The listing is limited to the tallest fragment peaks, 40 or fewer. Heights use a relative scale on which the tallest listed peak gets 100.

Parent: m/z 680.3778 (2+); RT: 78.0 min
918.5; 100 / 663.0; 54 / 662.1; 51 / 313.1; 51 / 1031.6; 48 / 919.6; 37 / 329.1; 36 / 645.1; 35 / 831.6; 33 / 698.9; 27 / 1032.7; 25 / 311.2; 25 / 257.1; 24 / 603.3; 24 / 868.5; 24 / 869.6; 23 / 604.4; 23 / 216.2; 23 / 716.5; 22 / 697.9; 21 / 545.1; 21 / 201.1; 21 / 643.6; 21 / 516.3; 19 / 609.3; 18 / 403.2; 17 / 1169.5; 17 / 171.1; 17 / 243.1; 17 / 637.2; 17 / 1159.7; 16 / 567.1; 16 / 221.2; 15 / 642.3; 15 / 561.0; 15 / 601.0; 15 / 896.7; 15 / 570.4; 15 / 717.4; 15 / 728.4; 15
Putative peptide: ISQLSDLSLEVR
P(correct): 0.99
PTMs: none
Calculated monoisotopic mass: 1358.7405 Da
Precursor mass error: +0.4 ppm
Backbone bonds with an ion: 8 of 11
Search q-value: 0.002
Annotation: b2+ 201.1 | b3-H2O+ 311.2 | b3+ 329.1 | y3+ 403.2 | y4+ 516.3 | y5+ 603.3 | y6+ 716.5 | y7+ 831.6 | y8+ 918.5 | y8+ M+1 919.6 | y9+ 1031.6 | y9+ M+1 1032.7 | y10+ 1159.7

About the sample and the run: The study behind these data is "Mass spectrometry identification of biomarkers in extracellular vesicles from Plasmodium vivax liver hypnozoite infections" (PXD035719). Conditions of this sample: material: plasma extracellular vesicles. The enzyme used for digestion was trypsin. Fragment spectra were generated by HCD and measured on Orbitrap Fusion Lumos. Low-resolution MS/MS; allow 0.5 m/z on fragment masses.